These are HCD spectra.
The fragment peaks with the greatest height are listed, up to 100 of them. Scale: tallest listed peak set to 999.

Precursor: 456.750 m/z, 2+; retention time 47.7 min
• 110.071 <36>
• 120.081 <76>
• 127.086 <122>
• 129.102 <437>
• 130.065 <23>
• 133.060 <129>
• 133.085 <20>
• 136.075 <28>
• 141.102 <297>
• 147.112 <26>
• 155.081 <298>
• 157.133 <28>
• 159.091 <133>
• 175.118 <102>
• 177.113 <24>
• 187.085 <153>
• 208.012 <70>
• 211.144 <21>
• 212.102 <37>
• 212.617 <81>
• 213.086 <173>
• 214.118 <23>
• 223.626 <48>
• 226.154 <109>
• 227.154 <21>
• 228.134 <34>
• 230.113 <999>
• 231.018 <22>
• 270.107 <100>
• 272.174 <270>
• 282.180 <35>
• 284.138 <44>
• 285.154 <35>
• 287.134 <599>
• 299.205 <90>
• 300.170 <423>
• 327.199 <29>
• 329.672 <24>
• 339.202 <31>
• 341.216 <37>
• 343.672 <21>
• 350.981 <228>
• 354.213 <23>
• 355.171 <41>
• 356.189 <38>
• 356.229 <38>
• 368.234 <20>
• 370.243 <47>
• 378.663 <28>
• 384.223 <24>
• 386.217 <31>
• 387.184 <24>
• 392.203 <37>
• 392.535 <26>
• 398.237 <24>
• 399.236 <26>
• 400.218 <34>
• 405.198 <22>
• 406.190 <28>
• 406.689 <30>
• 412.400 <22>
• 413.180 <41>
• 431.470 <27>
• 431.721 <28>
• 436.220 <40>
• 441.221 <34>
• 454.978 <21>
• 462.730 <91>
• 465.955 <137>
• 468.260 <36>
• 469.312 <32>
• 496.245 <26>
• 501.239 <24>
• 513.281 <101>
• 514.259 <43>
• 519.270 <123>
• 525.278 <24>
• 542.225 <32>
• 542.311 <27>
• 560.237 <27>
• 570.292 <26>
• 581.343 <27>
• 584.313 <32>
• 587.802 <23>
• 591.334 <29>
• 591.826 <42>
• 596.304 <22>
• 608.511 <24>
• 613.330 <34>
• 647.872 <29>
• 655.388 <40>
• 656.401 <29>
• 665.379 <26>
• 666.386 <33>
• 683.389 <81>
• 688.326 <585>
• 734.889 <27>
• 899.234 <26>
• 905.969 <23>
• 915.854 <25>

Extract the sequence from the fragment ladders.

In neutral form, the 2+ precursor at m/z 456.750 has a mass of 911.485 Da.

For the y series, read from the C-terminus and start from water plus a proton (19.018):
y1 133.060: +114.042 = N
y2 230.113: +97.053 = P
y3 287.134: +57.021 = G
y4 400.218: +113.084 = L/I
y(n) 514.259: +114.041 = tentatively N, or G + G
y(n) 613.330: +99.071 = V
Subtract the last y ion from the whole peptide (MH+): 299.16 = a gap that fits L/I + W (order open)

The b ladder begins at 1.007 (a proton) and is read from the N-terminus:
b2 300.170: +299.163 = a gap that fits L/I + W (order open)
b3 399.236: +99.066 = V
b(n) 513.281: +114.045 = tentatively N, or G + G
b(n) 683.389: +170.108 = a gap that fits A + V, or G + L/I (order open)
Subtracting water and the last b ion from MH+: 211.09 = a gap that fits N + P (order open)

Together the steps give {299.163}V{114.045}LGPN, with each open stretch written as its mass. Mass does not tell L from I, so L stands for either.

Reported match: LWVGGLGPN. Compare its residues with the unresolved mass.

LW weighs 299.163, for the gap of 299.163.
GG weighs 114.043, for the gap of 114.045.
Calculated mass 911.487 Da; observed 911.485 Da.

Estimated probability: 99%
Peak labels: 133.060: y_1, 159.091: Imm-W, 212.102: y_2-H2O, 213.086: y_2-NH3, 214.118: internal-VGG, 228.134: internal-GGL, 230.113: y_2, 270.107: y_3-NH3, 272.174: a_2, 285.154: internal-GGLG, 287.134: y_3, 300.170: b_2, 327.199: internal-VGGL, 399.236: b_3, 400.218: y_4, 513.281: b_5, 514.259: y_6, 596.304: y_7-NH3, 613.330: y_7, 655.388: a_7, 665.379: b_7-H2O, 683.389: b_7